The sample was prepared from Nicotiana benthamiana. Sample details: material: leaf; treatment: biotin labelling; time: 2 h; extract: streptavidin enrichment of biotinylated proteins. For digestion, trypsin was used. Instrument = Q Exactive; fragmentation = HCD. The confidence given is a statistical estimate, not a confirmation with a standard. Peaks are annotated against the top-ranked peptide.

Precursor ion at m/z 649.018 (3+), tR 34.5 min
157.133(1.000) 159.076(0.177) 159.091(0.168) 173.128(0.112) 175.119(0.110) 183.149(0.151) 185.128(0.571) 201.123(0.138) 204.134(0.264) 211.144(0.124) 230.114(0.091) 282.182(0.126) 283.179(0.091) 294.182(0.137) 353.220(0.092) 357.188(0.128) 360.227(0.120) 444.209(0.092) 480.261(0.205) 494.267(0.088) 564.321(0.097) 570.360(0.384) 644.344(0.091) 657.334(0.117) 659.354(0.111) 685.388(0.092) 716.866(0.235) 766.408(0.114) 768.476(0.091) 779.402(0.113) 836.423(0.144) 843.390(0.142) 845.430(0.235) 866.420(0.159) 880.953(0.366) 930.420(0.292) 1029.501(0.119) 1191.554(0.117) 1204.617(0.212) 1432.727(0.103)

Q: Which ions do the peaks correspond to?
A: y(2) 204.134, y(4) 360.227, y(6) 570.360, y(7) 685.388, y(11) 1204.617, y(12)(2+) 659.354, y(13) 1432.727, y(13)(2+) 716.866, y(14)(2+) 766.408, y(16)(2+) 845.430, y(17)(2+) 880.953, b(2) 185.128, y(16)-H2O(2+) 836.423, a(2) 157.133, int(GT) 159.076, int(TV-CO) 173.128, int(PI-CO) 183.149, int(TV) 201.123, int(PI) 211.144, int(AGT) 230.114

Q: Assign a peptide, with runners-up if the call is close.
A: ALAGTVDIDFEKDPIGVGK
Probability correct: 0.90
Also possible: none